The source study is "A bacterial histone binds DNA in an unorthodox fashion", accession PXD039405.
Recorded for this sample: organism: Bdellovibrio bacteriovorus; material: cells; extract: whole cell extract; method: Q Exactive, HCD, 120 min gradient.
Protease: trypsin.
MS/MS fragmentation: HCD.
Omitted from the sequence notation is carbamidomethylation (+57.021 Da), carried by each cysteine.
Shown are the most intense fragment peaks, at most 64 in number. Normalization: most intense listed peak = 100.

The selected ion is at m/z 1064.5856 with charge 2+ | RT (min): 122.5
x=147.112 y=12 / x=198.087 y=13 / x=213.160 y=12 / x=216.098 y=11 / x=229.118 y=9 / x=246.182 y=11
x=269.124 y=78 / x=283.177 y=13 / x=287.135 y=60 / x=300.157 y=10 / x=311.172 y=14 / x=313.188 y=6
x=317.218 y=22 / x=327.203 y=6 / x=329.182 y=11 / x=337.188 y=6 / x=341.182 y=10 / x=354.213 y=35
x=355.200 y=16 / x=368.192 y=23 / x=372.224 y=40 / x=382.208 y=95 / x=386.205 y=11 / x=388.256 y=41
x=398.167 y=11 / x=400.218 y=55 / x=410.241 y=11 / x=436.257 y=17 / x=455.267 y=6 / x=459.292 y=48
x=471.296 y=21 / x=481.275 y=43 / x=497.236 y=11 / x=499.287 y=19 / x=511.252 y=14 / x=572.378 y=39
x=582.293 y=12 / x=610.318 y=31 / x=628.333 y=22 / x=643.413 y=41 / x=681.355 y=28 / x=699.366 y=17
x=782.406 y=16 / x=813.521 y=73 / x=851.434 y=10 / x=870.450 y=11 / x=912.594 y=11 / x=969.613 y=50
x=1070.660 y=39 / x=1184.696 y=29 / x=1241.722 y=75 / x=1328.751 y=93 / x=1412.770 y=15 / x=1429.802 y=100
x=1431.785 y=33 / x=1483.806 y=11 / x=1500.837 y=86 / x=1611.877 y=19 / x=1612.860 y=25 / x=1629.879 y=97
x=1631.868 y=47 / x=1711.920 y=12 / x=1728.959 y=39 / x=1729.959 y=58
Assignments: 147.112 = y1 | 198.087 = internal NT-H2O | 213.160 = internal IV | 216.098 = internal NT | 229.118 = internal VE | 246.182 = y2 | 269.124 = b4-H2O | 287.135 = b4 | 300.157 = internal VEA | 313.188 = internal AAAV | 317.218 = y3 | 327.203 = internal GVGL | 329.182 = internal GGTI | 372.224 = a5 | 382.208 = b5-H2O | 388.256 = y4 | 400.218 = b5 | 459.292 = y5 | 471.296 = a6 | 481.275 = b6-H2O | 499.287 = b6 | 572.378 = y6 | 610.318 = b7-H2O | 628.333 = b7 | 643.413 = y7 | 681.355 = b8-H2O | 699.366 = b8 | 782.406 = b9-H2O | 813.521 = y9 | 912.594 = y10 | 969.613 = y11 | 1070.660 = y12 | 1184.696 = y13 | 1241.722 = y14 | 1328.751 = y15 | 1412.770 = y16-NH3 | 1429.802 = y16 | 1483.806 = y17-NH3 | 1500.837 = y17 | 1611.877 = y18-H2O | 1612.860 = y18-NH3 | 1629.879 = y18 | 1711.920 = y19-NH3 | 1728.959 = y19 | 1729.959 = y19 isotope
ID: AGGTIVEATSGNTGVGLALAAAVK
Reliability: 99%
Other candidates: nothing close
Calculated monoisotopic mass: 2127.1535 Da
Precursor error: +1.5 ppm
Protein: Cystathionine beta-synthase (Bd3796, Q6MGX3)
Residues: 64-87
Protein's organism: Bdellovibrio bacteriovorus
Measured neutral mass: 2127.157 Da